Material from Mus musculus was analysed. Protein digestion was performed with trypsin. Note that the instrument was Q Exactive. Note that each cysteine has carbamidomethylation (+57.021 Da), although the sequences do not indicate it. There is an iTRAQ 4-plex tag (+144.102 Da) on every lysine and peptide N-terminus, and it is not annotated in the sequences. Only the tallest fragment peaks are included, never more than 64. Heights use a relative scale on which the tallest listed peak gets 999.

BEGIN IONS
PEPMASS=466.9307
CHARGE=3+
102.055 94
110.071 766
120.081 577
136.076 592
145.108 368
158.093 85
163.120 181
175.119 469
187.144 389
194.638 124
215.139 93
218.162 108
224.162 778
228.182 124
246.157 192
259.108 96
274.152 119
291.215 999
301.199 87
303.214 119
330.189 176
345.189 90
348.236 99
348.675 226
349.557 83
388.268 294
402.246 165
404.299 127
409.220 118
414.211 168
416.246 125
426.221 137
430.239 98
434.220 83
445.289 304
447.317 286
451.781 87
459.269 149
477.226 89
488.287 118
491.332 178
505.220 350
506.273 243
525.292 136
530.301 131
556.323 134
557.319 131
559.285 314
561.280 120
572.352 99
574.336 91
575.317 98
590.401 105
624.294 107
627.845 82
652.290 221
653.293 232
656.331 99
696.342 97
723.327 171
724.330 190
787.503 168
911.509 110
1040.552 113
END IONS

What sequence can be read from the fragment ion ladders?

The precursor sits at m/z 466.9307 with charge 3+, so the neutral mass is 1397.770 Da.

Starting from water plus a proton (19.018), the y series reads from the C-terminus:
y1 175.119: +156.101 = R
y2 447.317: +272.198 = K(+144.10)
y(n) 911.509: +464.192 = unidentified residues
y(n) 1040.552: +129.043 = E
What is left from the last y ion to MH+: 358.23 = a mass that would fit L/I + T, after taking off the terminal +144.10

b ions in order from the N-terminus, measured from a proton (1.007):
b1 246.157: +245.150 = T with the terminal +144.10
b3 488.287: +242.130 = a mass that would fit E + L/I
b4 575.317: +87.030 = S

Across the two ladders, b 246.157 to the complement of y 1040.552: 113.08 = L/I
Across the two ladders, b 575.317 to the complement of y 447.317: 377.15 = unidentified residues

Reading, N- to C-terminus: TLES<377.15>KR (unresolved stretches are given as masses). Each L may be isoleucine.

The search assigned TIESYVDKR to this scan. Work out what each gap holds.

377.15: YVD, 377.159 by calculation
Calculated mass 1397.776 Da; observed 1397.770 Da.

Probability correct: 99%
Ion assignments:
mz,ion
175.119,y_1
447.317,y_2
224.162,y_2++
911.509,y_6
1040.552,y_7
246.157,b_1
488.287,b_3
575.317,b_4
158.093,y_1-NH3
218.162,a_1
102.055,E immonium
136.076,Y immonium
145.108,cleaved tag